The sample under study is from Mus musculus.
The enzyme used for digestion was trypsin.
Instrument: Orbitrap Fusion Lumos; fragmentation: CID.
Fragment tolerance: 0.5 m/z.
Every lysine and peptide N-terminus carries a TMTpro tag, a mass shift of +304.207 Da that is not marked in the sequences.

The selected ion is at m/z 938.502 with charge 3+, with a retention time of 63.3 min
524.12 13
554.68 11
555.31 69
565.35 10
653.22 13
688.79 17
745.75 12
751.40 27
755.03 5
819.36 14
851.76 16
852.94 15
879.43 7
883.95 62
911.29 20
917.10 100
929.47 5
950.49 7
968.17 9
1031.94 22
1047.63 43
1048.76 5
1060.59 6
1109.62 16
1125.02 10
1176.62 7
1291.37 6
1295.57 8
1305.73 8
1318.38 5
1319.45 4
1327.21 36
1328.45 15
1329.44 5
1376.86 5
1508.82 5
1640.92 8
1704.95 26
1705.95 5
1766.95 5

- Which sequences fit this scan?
  1. QKEDPVANM[Oxidation]EPAQGENK: 99%

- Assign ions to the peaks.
  555.31,b(4)++
883.95,b(10)++
1047.63,y(7)
751.40,y(4)
1704.95,y(13)
1031.94,b(13)++
688.79,b(7)++
1109.62,b(4)
819.36,b(9)++
653.22,y(9)-H2O++ or b(6)++
745.75,b(8)++ or y(11)-H2O++
565.35,y(2)
1125.02,b(15)++
968.17,b(12)++
1305.73,b(6)
1176.62,y(8)
879.43,y(5)
950.49,y(6)
1060.59,b(14)++
1766.95,b(10)
755.03,y(11)++
1376.86,b(7)
1705.95,y(13) isotope
1508.82,y(11)
1048.76,y(7) isotope